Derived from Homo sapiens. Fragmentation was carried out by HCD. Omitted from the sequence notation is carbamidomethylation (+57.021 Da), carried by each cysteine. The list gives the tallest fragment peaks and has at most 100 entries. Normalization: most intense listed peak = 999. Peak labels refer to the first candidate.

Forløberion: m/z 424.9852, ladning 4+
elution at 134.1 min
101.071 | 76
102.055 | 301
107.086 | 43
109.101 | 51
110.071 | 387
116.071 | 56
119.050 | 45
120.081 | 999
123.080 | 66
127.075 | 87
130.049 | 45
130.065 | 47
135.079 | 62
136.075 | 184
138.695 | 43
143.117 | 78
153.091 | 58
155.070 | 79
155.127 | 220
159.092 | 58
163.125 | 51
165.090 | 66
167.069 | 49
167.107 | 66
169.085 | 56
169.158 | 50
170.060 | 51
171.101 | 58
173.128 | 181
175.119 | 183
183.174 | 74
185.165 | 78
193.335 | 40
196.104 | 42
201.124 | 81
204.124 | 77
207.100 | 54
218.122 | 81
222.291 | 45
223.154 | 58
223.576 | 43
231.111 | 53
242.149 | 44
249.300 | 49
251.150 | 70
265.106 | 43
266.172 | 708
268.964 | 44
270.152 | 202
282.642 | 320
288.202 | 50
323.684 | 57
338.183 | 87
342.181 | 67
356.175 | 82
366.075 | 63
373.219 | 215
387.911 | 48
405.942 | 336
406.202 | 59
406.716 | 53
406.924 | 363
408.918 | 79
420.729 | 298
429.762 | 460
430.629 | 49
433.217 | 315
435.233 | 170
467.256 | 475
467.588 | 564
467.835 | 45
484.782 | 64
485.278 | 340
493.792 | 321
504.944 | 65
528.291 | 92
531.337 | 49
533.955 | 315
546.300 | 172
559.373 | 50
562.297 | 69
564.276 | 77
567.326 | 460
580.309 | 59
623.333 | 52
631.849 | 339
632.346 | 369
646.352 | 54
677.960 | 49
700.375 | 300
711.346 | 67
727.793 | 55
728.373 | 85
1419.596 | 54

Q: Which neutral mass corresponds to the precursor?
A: 1695.912 Da, found by subtracting 1.00728 from the m/z and multiplying the difference by 4.

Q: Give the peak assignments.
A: y1 +R (175.12); y4 +LSR (531.34); y4 2+ (266.17); y5 +D (646.35); y5 2+ (323.68); y6 2+ +V (373.22); y7 2+ +L (429.76); y8 2+ +Q (493.79); y9 2+ +F (567.33); y10 2+ +E (631.85); y11 2+ +H (700.38); y11 3+ (467.26); y12 3+ +L (504.94); y13 3+ +S (533.96); b4 (435.23); b4 2+ (218.12); b5 +E (564.28); b5 2+ (282.64); b6 +F (711.35); b6 2+ (356.18); y8-H2O 2+ (484.78); y8-NH3 2+ (485.28); y10-NH3 2+ (623.33); p-NH3 4+ (420.73); internal SL-CO (173.13); internal SL (201.12); internal LH-CO (223.15); internal QL (242.15); internal LH (251.15); internal SLH (338.18); Q immonium (101.07); E immonium (102.06); H immonium (110.07); F immonium (120.08); y11 3+ isotope (467.59); y10 2+ isotope (632.35)

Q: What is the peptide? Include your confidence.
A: PSLHEFQLVDLSRR
Match probability: 0.99